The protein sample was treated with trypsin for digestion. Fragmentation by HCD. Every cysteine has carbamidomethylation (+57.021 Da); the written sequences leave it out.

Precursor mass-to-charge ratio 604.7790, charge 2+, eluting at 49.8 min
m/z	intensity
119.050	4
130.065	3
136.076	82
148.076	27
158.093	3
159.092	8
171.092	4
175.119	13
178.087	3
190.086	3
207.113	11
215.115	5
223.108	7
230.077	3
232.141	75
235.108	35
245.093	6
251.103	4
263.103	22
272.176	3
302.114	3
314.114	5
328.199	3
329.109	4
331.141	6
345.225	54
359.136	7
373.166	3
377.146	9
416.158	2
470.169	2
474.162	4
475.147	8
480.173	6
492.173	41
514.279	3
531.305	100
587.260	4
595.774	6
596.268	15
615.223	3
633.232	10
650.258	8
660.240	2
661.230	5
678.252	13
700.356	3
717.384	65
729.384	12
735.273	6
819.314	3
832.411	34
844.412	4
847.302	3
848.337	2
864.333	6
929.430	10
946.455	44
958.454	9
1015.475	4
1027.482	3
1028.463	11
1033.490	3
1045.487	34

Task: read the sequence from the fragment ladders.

Precursor m/z 604.7790, charge 2+, neutral mass 1207.543 Da.

y series (read from the C-terminus; start 19.018, water plus a proton):
y1 175.119: +156.101 = R
y2 232.141: +57.022 = G
y3 345.225: +113.084 = L/I
y4 531.305: +186.080 = W
y5 717.384: +186.079 = W
y6 832.411: +115.027 = D
y7 946.455: +114.044 = N
The last y ion falls 262.10 short of MH+, which corresponds to possibly D + F, or M + M

b series read N-terminus first; origin at a proton (1.007):
b2 263.103: +262.096 = possibly D + F, or M + M
b3 377.146: +114.043 = N
b4 492.173: +115.027 = D
b5 678.252: +186.079 = W
b6 864.333: +186.081 = W
Interval from the last b ion to the full peptide (MH+ less H2O): 326.21 = a gap (residues unknown)

These singly charged ions give only part of the sequence: <262.096>NDWWLGR. L is written for L/I.

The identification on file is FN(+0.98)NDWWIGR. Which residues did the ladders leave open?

FN(+0.98) accounts for the 262.096 gap (calc. 262.095).
Peptide mass: 1207.541 Da (calculated).

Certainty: near certain
Annotated peaks:
- 175.119: y1 +R
- 232.141: y2 +G
- 345.225: y3 +I
- 531.305: y4 +W
- 717.384: y5 +W
- 832.411: y6 +D
- 946.455: y7 +N
- 263.103: b2 +FN(+0.98)
- 377.146: b3 +N
- 492.173: b4 +D
- 678.252: b5 +W
- 864.333: b6 +W
- 158.093: y1-NH3
- 215.115: y2-NH3
- 328.199: y3-NH3
- 514.279: y4-NH3
- 700.356: y5-NH3
- 929.430: y7-NH3
- 245.093: b2-H2O
- 359.136: b3-H2O
- 474.162: b4-H2O
- 475.147: b4-NH3
- 660.240: b5-H2O
- 661.230: b5-NH3
- 847.302: b6-NH3
- 235.108: a2
- 650.258: a5
- 595.774: prec-H2O++
- 596.268: prec-NH3++
- 230.077: internal N(+0.98)N
- 302.114: internal DW
- 373.166: internal WW
- 416.158: internal NDW
- 159.092: imm W